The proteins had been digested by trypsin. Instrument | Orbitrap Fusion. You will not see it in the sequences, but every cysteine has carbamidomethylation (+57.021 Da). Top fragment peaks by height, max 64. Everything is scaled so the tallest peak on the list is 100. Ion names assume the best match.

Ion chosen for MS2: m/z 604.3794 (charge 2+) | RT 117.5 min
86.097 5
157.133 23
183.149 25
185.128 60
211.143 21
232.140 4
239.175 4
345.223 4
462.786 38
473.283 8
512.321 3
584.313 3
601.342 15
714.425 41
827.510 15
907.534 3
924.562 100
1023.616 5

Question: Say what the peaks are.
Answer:
imm(L/I)	86.097
a2	157.133
int PL-CO	183.149
b2	185.128
int PL	211.143
y2	232.140
y3	345.223
y8++	462.786
y4	473.283
y9++	512.321
y5-NH3	584.313
y5	601.342
y6	714.425
y7	827.510
y8-NH3	907.534
y8	924.562

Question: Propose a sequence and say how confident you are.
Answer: ALVPLLQQLGR
Confidence in the match: 0.99
Other possibilities: none close